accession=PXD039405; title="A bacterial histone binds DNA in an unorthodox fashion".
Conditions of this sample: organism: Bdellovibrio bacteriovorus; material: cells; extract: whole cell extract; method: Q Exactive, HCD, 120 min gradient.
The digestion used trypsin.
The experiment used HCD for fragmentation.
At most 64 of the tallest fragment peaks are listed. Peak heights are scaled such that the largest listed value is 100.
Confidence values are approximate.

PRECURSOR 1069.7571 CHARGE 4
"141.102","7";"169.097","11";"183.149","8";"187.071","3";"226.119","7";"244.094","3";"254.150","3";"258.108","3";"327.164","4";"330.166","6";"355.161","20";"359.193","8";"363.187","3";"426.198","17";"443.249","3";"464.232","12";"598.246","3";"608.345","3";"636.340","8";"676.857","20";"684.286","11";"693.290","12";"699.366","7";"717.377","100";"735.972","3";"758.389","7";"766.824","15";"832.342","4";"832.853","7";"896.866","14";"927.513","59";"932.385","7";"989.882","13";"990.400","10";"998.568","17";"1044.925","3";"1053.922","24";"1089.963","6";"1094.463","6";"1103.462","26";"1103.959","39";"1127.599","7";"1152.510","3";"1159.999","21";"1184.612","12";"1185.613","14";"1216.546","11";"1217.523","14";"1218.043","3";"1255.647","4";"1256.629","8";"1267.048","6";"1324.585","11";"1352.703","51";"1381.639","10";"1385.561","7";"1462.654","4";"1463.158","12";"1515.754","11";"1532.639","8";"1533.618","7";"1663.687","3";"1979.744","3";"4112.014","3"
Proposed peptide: TQHC[Carbamidomethyl]WHDFTTAFMEADQVLLTDIYPAGEAPIPGVTSEK (prob. 99%)
Formula: C191H283N47O61S2; Precursor mass error: +1.5 ppm; From protein: UDP-N-acetylmuramate--L-alanine ligase (murC, P61676); Protein positions: 364-401; Species: Bdellovibrio bacteriovorus; Order not shown by the fragments: T1-A11, P30-I31, P32-V34, S36-K38
Fragment annotation:
* 363.187 = y3
* 464.232 = y4
* 717.377 = y7
* 359.193 = y7^2
* 927.513 = y9
* 998.568 = y10
* 1127.599 = y11
* 1184.612 = y12
* 1255.647 = y13
* 1352.703 = y14
* 676.857 = y14^2
* 1515.754 = y15
* 758.389 = y15^2
* 1385.561 = b11
* 693.290 = b11^2
* 1532.639 = b12
* 766.824 = b12^2
* 1663.687 = b13
* 832.342 = b13^2
* 896.866 = b14^2
* 598.246 = b14^3
* 932.385 = b15^2
* 989.882 = b16^2
* 1053.922 = b17^2
* 1103.462 = b18^2
* 735.972 = b18^3
* 1159.999 = b19^2
* 1216.546 = b20^2
* 1267.048 = b21^2
* 1324.585 = b22^2
* 1462.654 = b24^2
* 699.366 = y7-H2O
* 684.286 = b11-H2O^2
* 1044.925 = b17-H2O^2
* 1094.463 = b18-H2O^2
* 141.102 = internal PA-CO
* 169.097 = internal PA
* 187.071 = internal AD
* 226.119 = internal PAG
* 244.094 = internal DQ
* 254.150 = internal PGV
* 258.108 = internal AGE
* 330.166 = internal LTD
* 355.161 = internal PAGE
* 426.198 = internal PAGEA
* 443.249 = internal LLTD
* 1103.959 = b18^2 isotope
* 1185.613 = y12 isotope
* 1463.158 = b24^2 isotope